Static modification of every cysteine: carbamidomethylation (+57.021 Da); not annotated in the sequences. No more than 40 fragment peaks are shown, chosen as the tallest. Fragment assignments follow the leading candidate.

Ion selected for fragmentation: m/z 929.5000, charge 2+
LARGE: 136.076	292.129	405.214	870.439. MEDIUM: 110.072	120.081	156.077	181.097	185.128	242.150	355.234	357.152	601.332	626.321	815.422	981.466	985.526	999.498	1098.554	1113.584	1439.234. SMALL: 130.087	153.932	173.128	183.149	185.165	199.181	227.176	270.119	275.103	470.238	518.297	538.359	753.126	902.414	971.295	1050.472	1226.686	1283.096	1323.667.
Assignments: 110.07 (immonium H) | 120.08 (immonium F) | 136.08 (immonium Y) | 156.08 (y1+) | 199.18 (int LL-CO) | 227.18 (int LL) | 242.15 (int QL) | 270.12 (y2+) | 275.10 (b2-NH3+) | 292.13 (b2+) | 355.23 (int QLL) | 357.15 (y3+) | 405.21 (b3+) | 470.24 (y4+) | 518.30 (b4+) | 601.33 (int PFGVIS) | 626.32 (y6+) | 870.44 (y8+) | 981.47 (y9-H2O+) | 999.50 (y9+) | 1098.55 (y10+)
Interpretation: YQLLQLVEPFGVISNH at M+1
Confidence: 90%
Calculated monoisotopic mass: 1855.9832 Da; Matched intensity: 74%; Backbone bonds with an ion: 11 of 15; Source protein: Matrin-3 (MATR3, P43243); Residues: 413-428; Organism: Homo sapiens; Observed mass: 1856.985 Da (M+1 peak); Order not fixed by the main ion series: Y1-Q2, Q5-L6, P9-F10, G11-V12

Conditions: Source species: Homo sapiens. Sample details: material: formalin-fixed paraffin-embedded tumor tissue; clinical group: diffuse large B-cell lymphoma; mixed: patient tumor and super-SILAC cell line standard; extract: tryptic peptides, strong anion exchange fractionation. How were the ions fragmented? By HCD.